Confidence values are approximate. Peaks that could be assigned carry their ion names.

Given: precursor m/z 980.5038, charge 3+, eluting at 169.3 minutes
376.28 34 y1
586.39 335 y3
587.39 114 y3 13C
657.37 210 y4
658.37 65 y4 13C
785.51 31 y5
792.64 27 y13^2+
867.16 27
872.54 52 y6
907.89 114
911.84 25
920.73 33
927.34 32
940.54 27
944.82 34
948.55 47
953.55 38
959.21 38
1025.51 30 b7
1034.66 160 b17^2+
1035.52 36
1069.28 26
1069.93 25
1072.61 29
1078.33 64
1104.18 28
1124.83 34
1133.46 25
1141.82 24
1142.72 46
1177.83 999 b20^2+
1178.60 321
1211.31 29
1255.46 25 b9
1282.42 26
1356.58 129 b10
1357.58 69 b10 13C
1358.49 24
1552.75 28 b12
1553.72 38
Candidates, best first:
1. [TMT6plex]-GIYVM[Oxidation]ESDDTPVTDADLSQAPIK[TMT6plex] | very likely
Mods: a TMT 6/10/11-plex tag on the N-terminus, oxidation on M5 and a TMT 6/10/11-plex tag on K23; Formula: C122[13C]8H209N27[15N]2O45S; Mass error: +0.3 ppm; Matched intensity: 66%; Cleavages seen: 9 of 22; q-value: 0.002; Protein: Calmodulin-regulated spectrin-associated protein 1 (Camsap1, A2AHC3); Position in protein: 117-139; Protein's organism: Mus musculus; Residues whose order the peaks leave open: G1-S7, P11-V12, T13-L17, P21-I22

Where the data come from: The sample was obtained from Mus musculus. Digestion was done with trypsin. Fragmentation was carried out by CID, with Orbitrap Fusion Lumos as the instrument. MS2 resolution: low (0.5 m/z tolerance).